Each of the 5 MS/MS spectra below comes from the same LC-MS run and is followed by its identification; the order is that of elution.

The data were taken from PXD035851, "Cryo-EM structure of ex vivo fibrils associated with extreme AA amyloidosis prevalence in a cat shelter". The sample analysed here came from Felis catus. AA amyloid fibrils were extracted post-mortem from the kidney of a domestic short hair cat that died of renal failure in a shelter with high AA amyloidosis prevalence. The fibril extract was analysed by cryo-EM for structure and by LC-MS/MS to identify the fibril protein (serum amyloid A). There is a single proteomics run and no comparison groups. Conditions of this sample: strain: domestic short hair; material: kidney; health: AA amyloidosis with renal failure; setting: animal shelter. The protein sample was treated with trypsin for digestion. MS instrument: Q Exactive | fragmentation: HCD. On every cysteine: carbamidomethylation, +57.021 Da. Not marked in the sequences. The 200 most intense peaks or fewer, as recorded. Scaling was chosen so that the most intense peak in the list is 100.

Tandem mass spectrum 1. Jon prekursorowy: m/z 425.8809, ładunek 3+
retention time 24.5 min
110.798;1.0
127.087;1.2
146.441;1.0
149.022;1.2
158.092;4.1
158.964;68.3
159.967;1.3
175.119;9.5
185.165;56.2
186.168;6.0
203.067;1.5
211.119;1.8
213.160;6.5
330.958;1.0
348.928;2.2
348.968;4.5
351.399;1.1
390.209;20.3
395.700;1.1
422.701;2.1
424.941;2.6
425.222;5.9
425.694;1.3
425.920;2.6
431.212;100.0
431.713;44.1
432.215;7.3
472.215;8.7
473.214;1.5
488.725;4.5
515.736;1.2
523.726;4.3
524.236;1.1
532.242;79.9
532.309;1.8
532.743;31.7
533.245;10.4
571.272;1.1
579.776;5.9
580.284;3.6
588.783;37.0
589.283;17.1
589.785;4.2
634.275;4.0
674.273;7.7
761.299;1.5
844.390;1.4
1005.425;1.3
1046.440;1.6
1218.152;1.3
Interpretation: VISDAREN[+0.9840]SQR [95%]
Mods: deamidation on N8
Elemental formula: C50H86N18O21
Monoisotopic mass: 1274.6215 Da
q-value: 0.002
Precursor neutral mass: 1274.621 Da
Annotated peaks: 158.092 y1-NH3, 175.119 y1, 185.165 a2, 186.168 a2 isotope, 203.067 int SD, 213.160 b2, 390.209 y3, 422.701 y7-NH3++, 431.212 y7++, 431.713 y7++ isotope, 432.215 y7++ 2nd isotope, 472.215 int DARE, 473.214 int DARE isotope, 488.725 y8++, 523.726 y9-NH3++, 532.242 y9++, 532.743 y9++ isotope, 533.245 y9++ 2nd isotope, 579.776 y10-H2O++, 588.783 y10++, 589.283 y10++ isotope, 589.785 y10++ 2nd isotope, 634.275 y5, 844.390 y7-NH3, 1046.440 y9-NH3

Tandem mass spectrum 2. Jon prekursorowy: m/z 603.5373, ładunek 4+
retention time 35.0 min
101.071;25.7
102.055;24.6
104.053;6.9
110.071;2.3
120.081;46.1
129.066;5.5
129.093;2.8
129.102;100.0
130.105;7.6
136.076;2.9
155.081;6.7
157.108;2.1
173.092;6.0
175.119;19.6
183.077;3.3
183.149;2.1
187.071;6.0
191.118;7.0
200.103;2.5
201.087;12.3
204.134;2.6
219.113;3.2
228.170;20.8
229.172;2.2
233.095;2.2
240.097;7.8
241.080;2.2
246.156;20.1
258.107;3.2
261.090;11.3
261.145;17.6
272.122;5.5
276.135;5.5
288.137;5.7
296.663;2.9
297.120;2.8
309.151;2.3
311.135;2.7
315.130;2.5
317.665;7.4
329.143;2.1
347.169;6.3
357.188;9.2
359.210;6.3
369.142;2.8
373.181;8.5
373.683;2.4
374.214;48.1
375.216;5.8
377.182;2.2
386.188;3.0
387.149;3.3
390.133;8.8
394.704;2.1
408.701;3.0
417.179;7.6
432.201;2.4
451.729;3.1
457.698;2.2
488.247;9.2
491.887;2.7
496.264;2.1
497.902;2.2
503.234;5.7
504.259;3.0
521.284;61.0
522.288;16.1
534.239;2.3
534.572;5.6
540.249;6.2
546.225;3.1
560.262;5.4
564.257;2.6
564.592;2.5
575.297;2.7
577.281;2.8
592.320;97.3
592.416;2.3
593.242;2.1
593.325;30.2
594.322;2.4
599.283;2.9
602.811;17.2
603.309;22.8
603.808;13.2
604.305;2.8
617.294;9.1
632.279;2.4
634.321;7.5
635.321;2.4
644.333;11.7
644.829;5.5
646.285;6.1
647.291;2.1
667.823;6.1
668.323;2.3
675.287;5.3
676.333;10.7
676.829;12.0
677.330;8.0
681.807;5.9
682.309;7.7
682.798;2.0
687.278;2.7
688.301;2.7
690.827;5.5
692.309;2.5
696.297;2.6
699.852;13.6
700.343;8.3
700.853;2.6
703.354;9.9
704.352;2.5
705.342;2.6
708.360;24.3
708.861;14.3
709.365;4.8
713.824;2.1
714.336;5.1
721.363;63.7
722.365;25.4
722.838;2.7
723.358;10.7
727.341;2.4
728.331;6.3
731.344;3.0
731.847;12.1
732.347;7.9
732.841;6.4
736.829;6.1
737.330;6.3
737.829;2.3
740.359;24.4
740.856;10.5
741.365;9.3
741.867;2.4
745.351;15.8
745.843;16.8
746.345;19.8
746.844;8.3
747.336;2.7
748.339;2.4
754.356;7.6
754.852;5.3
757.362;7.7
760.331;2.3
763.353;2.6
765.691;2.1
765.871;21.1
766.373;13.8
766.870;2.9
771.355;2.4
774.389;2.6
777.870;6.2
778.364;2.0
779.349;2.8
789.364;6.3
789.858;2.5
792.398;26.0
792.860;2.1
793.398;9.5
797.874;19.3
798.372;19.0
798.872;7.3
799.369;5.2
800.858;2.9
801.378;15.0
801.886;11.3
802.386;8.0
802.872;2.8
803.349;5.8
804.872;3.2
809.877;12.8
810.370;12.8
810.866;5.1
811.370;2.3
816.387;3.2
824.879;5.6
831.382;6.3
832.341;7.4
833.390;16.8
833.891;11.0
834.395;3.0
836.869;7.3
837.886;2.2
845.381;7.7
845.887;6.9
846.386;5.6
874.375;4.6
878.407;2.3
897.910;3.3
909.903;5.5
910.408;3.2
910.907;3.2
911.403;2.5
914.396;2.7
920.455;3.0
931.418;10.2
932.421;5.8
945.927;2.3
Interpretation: VKMEEQADQM[+15.9949]RQQAEAFQAR picked at isotope +1 [98%]
Mods: oxidation on M10
Elemental formula: C98H160N32O35S2
Monoisotopic mass: 2409.1165 Da
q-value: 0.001
Source protein: Apolipoprotein E (NOP53, A0ABI7Y5R7)
Precursor neutral mass: 2410.120 Da (M+1 peak)
Annotated peaks: 101.071 immonium Q, 102.055 immonium E, 104.053 immonium M, 120.081 immonium F, 157.108 y1-H2O, 173.092 int AE-CO, 175.119 y1, 183.077 int AE-H2O, 187.071 int AD, 191.118 int AF-CO, 200.103 int QA, 201.087 int AE, 219.113 int AF, 228.170 b2, 229.172 b2 isotope, 233.095 int ME-CO, 240.097 int EQ-H2O, 246.156 y2, 258.107 int EQ, 261.090 int ME, 261.145 y4++, 272.122 int AEA, 276.135 int FQ, 296.663 y5++, 309.151 b5++, 311.135 int EQA-H2O, 315.130 int QAD, 329.143 int EQA, 347.169 int AFQ, 357.188 y3-NH3, 359.210 b3, 369.142 int EEQ-H2O, 373.181 b6++, 373.683 b6++ isotope, 374.214 y3, 375.216 y3 isotope, 387.149 int EEQ, 390.133 int MEE, 408.701 b7++, 432.201 int QM[+15.9949]R, 451.729 y8-H2O++, 457.698 b8-NH3++, 488.247 b4, 504.259 y4-NH3, 521.284 y4, 522.288 y4 isotope, 540.249 b13+++, 560.262 int QM[+15.9949]RQ, 575.297 y5-NH3, 592.320 y5, 593.325 y5 isotope, 599.283 b5-H2O, 617.294 b5, 644.333 y11-CH4SO++, 644.829 y11-CH4SO++ isotope, 667.823 y11-NH3++, 668.323 y11-NH3++ isotope, 676.333 y11++, 676.829 y11++ isotope, 677.330 y11++ 2nd isotope, 681.807 b11++, 682.309 b11++ isotope, 703.354 y6-H2O, 704.352 y6-H2O isotope, 708.360 y12-CH4SO++, 708.861 y12-CH4SO++ isotope, 709.365 y12-CH4SO++ 2nd isotope, 721.363 y6, 722.365 y6 isotope, 727.341 b6-H2O, 728.331 y18+++, 731.847 y12-NH3++, 732.347 y12-NH3++ isotope, 736.829 b12-H2O++, 737.330 b12-NH3++, 737.829 b12-NH3++ isotope, 740.359 y12++, 740.856 y12++ isotope, 745.351 b6, 745.843 b12++, 746.345 b12++ isotope, 746.844 b12++ 2nd isotope, 765.871 y13-CH4SO++, 766.373 y13-CH4SO++ isotope, 766.870 y13-CH4SO++ 2nd isotope, 774.389 y7-H2O, 789.364 y13-NH3++, 792.398 y7, 793.398 y7 isotope, 797.874 y13++, 798.372 y13++ isotope, 798.872 y13++ 2nd isotope, 799.369 y13++ 3rd isotope, 800.858 b13-H2O++, 809.877 b13++, 816.387 b7, 824.879 y14-NH3++, 833.390 y14++, 833.891 y14++ isotope, 834.395 y14++ 2nd isotope, 836.869 b14-NH3++, 845.381 b14++, 845.887 b14++ isotope, 846.386 b14++ 2nd isotope, 909.903 b15++, 910.408 b15++ isotope, 910.907 b15++ 2nd isotope, 911.403 b15++ 3rd isotope, 914.396 b8-NH3, 920.455 y8, 931.418 b8, 932.421 b8 isotope

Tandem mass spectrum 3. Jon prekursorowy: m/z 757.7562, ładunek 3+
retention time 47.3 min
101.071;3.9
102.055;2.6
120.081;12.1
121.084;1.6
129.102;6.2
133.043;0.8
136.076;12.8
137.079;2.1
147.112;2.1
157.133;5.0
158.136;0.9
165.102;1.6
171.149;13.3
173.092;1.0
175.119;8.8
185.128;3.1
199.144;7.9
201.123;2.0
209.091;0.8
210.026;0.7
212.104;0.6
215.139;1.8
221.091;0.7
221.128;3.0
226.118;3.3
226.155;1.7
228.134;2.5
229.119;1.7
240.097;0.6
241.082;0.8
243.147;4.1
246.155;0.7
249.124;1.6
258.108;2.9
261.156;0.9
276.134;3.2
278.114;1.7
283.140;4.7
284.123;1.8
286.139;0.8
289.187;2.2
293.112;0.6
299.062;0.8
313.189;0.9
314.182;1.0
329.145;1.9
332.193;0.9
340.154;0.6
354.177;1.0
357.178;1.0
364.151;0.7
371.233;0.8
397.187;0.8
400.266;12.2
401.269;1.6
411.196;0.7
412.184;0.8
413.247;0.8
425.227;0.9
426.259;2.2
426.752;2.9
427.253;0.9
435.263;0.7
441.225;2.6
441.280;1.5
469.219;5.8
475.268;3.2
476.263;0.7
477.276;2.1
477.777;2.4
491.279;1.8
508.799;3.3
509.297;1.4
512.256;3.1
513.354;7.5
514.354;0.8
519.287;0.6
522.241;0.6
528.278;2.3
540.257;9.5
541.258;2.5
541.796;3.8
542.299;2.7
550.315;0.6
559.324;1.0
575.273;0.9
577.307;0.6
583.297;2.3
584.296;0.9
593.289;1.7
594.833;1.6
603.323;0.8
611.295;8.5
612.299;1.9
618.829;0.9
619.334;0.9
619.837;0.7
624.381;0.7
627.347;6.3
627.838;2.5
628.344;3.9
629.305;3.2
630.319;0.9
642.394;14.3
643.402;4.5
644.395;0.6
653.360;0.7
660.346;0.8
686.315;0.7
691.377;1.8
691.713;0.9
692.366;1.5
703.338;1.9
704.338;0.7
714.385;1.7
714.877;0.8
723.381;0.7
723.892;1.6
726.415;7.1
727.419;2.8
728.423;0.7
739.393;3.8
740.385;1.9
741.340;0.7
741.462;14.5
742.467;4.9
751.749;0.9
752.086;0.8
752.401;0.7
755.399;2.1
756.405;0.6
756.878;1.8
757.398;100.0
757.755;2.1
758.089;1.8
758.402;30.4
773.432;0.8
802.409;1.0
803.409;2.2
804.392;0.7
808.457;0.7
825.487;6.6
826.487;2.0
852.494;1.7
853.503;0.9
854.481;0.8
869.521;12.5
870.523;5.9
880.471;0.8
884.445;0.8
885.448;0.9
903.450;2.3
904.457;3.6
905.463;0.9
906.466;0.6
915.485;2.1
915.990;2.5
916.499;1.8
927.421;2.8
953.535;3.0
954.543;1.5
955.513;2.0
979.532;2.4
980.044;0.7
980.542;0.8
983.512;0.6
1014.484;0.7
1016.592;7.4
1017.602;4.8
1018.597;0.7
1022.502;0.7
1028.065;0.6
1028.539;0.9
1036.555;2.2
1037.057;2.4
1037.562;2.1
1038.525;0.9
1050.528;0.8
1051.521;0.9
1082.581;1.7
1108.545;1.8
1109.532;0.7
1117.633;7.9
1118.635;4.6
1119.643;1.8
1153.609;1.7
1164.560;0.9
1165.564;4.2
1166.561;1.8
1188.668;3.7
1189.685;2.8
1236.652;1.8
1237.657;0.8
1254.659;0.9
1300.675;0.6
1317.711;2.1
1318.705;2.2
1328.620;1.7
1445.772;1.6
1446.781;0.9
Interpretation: VVNKADVVQEATFQVELPKR picked at isotope +1 [99%]
Mods: none
Elemental formula: C101H168N28O31
Monoisotopic mass: 2269.2430 Da
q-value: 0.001
Source protein: Inter-alpha-trypsin inhibitor heavy chain 4 (ITIH4, A0ABI7XZM6)
Precursor neutral mass: 2270.247 Da (M+1 peak)
Annotated peaks: 101.071 immonium Q, 102.055 immonium E, 120.081 immonium F, 121.084 immonium F isotope, 171.149 a2, 173.092 int AT, 175.119 y1, 199.144 b2, 201.123 int VE-CO, 221.128 int TF-CO, 226.155 int PK, 228.134 int VQ, 229.119 int VE, 240.097 int QE-H2O, 243.147 int NK, 249.124 int TF, 258.108 int QE, 276.134 int FQ, 286.139 int ADV, 313.189 b3, 314.182 b6++, 329.145 int QEA, 357.178 int VQE, 371.233 y6++, 400.266 y3, 401.269 y3 isotope, 413.247 b8++, 426.259 y7-H2O++, 426.752 y7-NH3++, 427.253 y7-NH3++ isotope, 435.263 y7++, 441.280 b4, 477.276 b9++, 477.777 b9++ isotope, 508.799 y8++, 509.297 y8++ isotope, 513.354 y4, 514.354 y4 isotope, 541.796 b10++, 542.299 b10++ isotope, 550.315 y9-H2O++, 559.324 y9++, 577.307 b11++, 594.833 y10++, 618.829 b12-H2O++, 619.334 b12-NH3++, 619.837 b12-NH3++ isotope, 624.381 y5-H2O, 627.347 b6, 627.838 b12++, 628.344 b12++ isotope, 642.394 y5, 643.402 y5 isotope, 653.360 y17+++, 691.377 y18+++, 691.713 y18+++ isotope, 692.366 b13-H2O++, 714.385 y12-H2O++, 714.877 y12-NH3++, 723.381 y12++, 726.415 b7, 727.419 b7 isotope, 728.423 b7 2nd isotope, 741.462 y6, 742.467 y6 isotope, 751.749 precursor-NH3+++, 752.086 precursor-NH3+++ isotope, 808.457 b8-NH3, 825.487 b8, 826.487 b8 isotope, 852.494 y7-NH3, 853.503 y7-NH3 isotope, 869.521 y7, 870.523 y7 isotope, 915.485 y16++, 915.990 y16++ isotope, 916.499 y16++ 2nd isotope, 953.535 b9, 954.543 b9 isotope, 979.532 y17++, 1016.592 y8, 1017.602 y8 isotope, 1018.597 y8 2nd isotope, 1028.065 y18-NH3++, 1036.555 y18++, 1037.057 y18++ isotope, 1037.562 y18++ 2nd isotope, 1082.581 b10, 1117.633 y9, 1118.635 y9 isotope, 1119.643 y9 2nd isotope, 1153.609 b11, 1188.668 y10, 1236.652 b12-H2O, 1237.657 b12-H2O isotope, 1254.659 b12, 1300.675 y11-NH3, 1317.711 y11, 1318.705 y11 isotope, 1445.772 y12, 1446.781 y12 isotope

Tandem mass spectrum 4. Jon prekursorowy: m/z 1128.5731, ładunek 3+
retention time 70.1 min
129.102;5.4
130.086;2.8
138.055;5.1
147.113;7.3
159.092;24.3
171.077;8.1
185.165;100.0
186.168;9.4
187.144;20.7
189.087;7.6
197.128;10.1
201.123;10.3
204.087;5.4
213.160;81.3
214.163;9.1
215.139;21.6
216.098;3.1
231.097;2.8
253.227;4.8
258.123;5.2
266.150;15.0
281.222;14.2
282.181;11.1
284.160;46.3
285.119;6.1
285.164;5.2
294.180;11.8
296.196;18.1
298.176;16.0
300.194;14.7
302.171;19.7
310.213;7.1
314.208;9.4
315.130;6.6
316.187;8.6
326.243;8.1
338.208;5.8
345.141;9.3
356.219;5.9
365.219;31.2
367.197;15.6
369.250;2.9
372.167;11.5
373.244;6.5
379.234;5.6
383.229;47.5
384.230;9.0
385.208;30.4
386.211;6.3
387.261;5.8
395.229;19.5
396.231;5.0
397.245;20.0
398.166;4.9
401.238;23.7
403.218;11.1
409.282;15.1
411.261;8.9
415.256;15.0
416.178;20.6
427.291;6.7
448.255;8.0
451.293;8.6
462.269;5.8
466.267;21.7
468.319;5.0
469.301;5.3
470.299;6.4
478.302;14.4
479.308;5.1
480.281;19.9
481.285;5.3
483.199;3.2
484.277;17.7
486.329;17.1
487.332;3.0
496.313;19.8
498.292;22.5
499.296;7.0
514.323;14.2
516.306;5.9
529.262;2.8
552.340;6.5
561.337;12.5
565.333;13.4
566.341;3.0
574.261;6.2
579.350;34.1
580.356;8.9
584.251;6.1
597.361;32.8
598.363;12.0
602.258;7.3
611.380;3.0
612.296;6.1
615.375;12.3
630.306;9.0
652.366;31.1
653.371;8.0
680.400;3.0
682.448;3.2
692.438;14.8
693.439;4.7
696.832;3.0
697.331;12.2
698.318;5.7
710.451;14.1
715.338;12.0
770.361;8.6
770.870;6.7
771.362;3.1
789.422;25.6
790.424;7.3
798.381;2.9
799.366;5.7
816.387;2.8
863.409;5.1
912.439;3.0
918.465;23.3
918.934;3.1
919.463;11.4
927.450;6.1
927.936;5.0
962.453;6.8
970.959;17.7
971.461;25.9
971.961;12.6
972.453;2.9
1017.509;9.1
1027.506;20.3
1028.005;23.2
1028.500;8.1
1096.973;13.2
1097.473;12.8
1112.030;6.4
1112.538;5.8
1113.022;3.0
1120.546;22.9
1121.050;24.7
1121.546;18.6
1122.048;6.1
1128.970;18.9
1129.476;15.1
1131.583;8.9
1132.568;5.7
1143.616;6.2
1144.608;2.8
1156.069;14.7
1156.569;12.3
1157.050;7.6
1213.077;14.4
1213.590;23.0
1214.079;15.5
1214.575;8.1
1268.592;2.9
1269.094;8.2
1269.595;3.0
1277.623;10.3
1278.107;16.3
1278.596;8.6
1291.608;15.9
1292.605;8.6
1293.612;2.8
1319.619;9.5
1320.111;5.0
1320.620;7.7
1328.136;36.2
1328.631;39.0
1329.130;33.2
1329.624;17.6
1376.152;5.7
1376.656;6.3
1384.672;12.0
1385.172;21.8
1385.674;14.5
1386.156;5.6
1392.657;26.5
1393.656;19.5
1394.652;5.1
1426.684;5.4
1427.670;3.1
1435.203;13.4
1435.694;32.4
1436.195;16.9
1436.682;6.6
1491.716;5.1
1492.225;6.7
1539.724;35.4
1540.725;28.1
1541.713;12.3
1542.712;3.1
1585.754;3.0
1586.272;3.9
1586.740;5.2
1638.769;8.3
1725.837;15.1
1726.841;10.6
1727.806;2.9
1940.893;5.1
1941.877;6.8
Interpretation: VLSTLTITENAWLSQSVFTCNVEHSGLTFK picked at isotope +1 [99%]
Mods: only the fixed ones
Elemental formula: C151H236N38O48S
Monoisotopic mass: 3381.6915 Da
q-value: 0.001
Source protein: Ig-like domain-containing protein (A0ABI7Y275)
Precursor neutral mass: 3382.697 Da (M+1 peak)
Annotated peaks: 129.102 y1-H2O, 130.086 y1-NH3, 147.113 y1, 159.092 immonium W, 171.077 int ST-H2O, 185.165 a2, 186.168 a2 isotope, 187.144 int TL-CO, 189.087 int ST, 197.128 int TL-H2O, 201.123 int LS, 213.160 b2, 214.163 b2 isotope, 215.139 int TL, 216.098 int SQ, 231.097 int TE, 258.123 int AW, 282.181 b3-H2O, 284.160 int LST-H2O, 285.164 int LST-H2O isotope, 294.180 y2, 298.176 int TLT-H2O, 300.194 b3, 302.171 int LST, 315.130 int ENA, 316.187 int TLT, 345.141 int TEN, 372.167 int NAW, 373.244 a4, 383.229 b4-H2O, 384.230 b4-H2O isotope, 395.229 y3, 396.231 y3 isotope, 401.238 b4, 403.218 int STLT, 415.256 int LSTL, 416.178 int TENA, 486.329 a5, 487.332 a5 isotope, 496.313 b5-H2O, 514.323 b5, 565.333 y5, 566.341 y5 isotope, 597.361 b6-H2O, 598.363 b6-H2O isotope, 615.375 b6, 652.366 y6, 653.371 y6 isotope, 696.832 y12++, 697.331 y12++ isotope, 710.451 b7-H2O, 770.361 y13++, 789.422 y7, 790.424 y7 isotope, 863.409 y15++, 918.465 y8, 918.934 y16-NH3++, 919.463 y8 isotope, 927.450 y16++, 962.453 y17-NH3++, 970.959 y17++, 971.461 y17++ isotope, 971.961 y17++ 2nd isotope, 1027.506 y18++, 1028.005 y18++ isotope, 1028.500 y18++ 2nd isotope, 1112.030 y19-NH3++, 1112.538 y19-NH3++ isotope, 1120.546 y19++, 1121.050 y19++ isotope, 1121.546 y19++ 2nd isotope, 1122.048 y19++ 3rd isotope, 1131.583 y10, 1143.616 b11, 1156.069 y20++, 1156.569 y20++ isotope, 1213.077 y21++, 1268.592 y22-H2O++, 1269.094 y22-NH3++, 1269.595 y22-NH3++ isotope, 1277.623 y22++, 1291.608 y11, 1292.605 y11 isotope, 1293.612 y11 2nd isotope, 1319.619 y23-NH3++, 1320.111 y23-NH3++ isotope, 1320.620 y23-NH3++ 2nd isotope, 1328.136 y23++, 1328.631 y23++ isotope, 1329.130 y23++ 2nd isotope, 1329.624 y23++ 3rd isotope, 1376.152 y24-NH3++, 1376.656 y24-NH3++ isotope, 1384.672 y24++, 1385.172 y24++ isotope, 1385.674 y24++ 2nd isotope, 1392.657 y12, 1393.656 y12 isotope, 1394.652 y12 2nd isotope, 1426.684 y25-NH3++, 1435.203 y25++, 1435.694 y25++ isotope, 1436.195 y25++ 2nd isotope, 1491.716 y26++, 1492.225 y26++ isotope, 1539.724 y13, 1540.725 y13 isotope, 1585.754 y28++, 1638.769 y14, 1725.837 y15, 1726.841 y15 isotope, 1940.893 y17

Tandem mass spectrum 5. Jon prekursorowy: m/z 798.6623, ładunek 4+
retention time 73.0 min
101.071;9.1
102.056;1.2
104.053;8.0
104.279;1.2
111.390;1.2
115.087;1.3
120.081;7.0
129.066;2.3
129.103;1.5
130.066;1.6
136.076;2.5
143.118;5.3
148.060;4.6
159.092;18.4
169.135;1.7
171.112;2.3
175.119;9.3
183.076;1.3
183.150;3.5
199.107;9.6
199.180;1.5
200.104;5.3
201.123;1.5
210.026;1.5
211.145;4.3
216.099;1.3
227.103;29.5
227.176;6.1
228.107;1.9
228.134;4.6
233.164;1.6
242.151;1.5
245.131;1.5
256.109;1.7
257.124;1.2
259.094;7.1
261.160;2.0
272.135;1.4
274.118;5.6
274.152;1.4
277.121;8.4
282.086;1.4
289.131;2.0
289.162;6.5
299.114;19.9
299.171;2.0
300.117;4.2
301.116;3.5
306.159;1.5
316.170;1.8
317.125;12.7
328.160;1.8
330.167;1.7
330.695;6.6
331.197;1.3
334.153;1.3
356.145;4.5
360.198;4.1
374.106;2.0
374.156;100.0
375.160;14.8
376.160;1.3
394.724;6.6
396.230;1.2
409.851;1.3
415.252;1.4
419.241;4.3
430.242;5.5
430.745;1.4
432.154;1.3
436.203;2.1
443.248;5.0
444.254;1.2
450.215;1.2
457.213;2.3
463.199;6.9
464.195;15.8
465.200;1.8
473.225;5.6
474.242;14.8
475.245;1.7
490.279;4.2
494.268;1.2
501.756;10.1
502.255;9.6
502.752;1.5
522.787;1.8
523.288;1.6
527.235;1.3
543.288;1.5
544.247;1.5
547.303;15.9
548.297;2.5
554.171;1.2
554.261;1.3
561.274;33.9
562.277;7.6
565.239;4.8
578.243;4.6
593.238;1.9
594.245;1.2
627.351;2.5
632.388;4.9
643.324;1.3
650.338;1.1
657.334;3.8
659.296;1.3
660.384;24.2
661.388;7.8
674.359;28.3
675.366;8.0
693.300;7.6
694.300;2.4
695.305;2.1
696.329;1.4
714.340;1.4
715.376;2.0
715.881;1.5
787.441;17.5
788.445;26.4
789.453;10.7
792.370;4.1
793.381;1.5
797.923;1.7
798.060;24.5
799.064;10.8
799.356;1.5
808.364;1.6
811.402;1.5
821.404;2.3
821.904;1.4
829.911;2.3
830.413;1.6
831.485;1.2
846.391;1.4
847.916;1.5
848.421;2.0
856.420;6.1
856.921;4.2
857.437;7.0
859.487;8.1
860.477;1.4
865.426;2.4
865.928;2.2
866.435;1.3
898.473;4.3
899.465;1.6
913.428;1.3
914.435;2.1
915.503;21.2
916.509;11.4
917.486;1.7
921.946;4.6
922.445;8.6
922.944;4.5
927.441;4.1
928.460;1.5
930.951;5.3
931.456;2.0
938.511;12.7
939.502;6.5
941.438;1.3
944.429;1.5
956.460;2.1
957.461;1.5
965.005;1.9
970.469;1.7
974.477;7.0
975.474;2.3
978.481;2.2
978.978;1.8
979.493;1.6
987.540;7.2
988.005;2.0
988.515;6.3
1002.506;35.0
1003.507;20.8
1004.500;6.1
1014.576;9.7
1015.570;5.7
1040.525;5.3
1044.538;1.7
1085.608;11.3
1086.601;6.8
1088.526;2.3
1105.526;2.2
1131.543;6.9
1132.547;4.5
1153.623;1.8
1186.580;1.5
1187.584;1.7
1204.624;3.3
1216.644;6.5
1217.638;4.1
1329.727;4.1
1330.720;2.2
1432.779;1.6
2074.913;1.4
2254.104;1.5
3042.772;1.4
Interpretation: RYVAGIQAQGGTNINDAMLMAVQLLSNANR picked at isotope +2 [99%]
Mods: none
Elemental formula: C134H225N43O43S2
Monoisotopic mass: 3188.6183 Da
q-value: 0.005
Source protein: Inter-alpha-trypsin inhibitor heavy chain 4 (ITIH4, A0ABI7XZM6)
Precursor neutral mass: 3190.620 Da (M+2 peak)
Annotated peaks: 101.071 immonium Q, 104.053 immonium M, 129.066 int AG, 136.076 immonium Y, 143.118 int VA-CO, 171.112 int VA, 175.119 y1, 199.180 int LL-CO, 200.104 int QA, 201.123 int LS, 216.099 int TN, 227.176 int LL, 228.134 int NI, 242.151 int IQ, 245.131 int ML, 257.124 int AQG, 272.135 y2-NH3, 274.152 b5++, 289.162 y2, 299.171 int GIQ, 301.116 int NDA, 316.170 int AML, 328.160 int QAQ, 330.695 b6++, 331.197 b6++ isotope, 360.198 y3, 394.724 b7++, 419.241 b3, 430.242 b8++, 430.745 b8++ isotope, 432.154 int NDAM, 457.213 y4-NH3, 474.242 y4, 475.245 y4 isotope, 490.279 b4, 494.268 b9++, 522.787 b10++, 523.288 b10++ isotope, 544.247 y5-NH3, 547.303 b5, 561.274 y5, 562.277 y5 isotope, 632.388 a6, 657.334 y6-NH3, 660.384 b6, 661.388 b6 isotope, 674.359 y6, 675.366 y6 isotope, 715.376 b14++, 715.881 b14++ isotope, 787.441 y7, 788.445 b7, 789.453 b7 isotope, 821.404 b16-NH3++, 821.904 b16-NH3++ isotope, 829.911 b16++, 830.413 b16++ isotope, 831.485 a8, 856.420 b17-H2O++, 856.921 b17-H2O++ isotope, 859.487 b8, 865.426 b17++, 865.928 b17++ isotope, 866.435 b17++ 2nd isotope, 898.473 y8-NH3, 915.503 y8, 916.509 y8 isotope, 921.946 b18-H2O++, 922.445 b18-NH3++, 922.944 b18-NH3++ isotope, 930.951 b18++, 931.456 b18++ isotope, 978.481 b19-H2O++, 978.978 b19-H2O++ isotope, 987.540 b9, 1014.576 y9, 1085.608 y10, 1088.526 b21++, 1216.644 y11, 1217.638 y11 isotope, 1329.727 y12, 1330.720 y12 isotope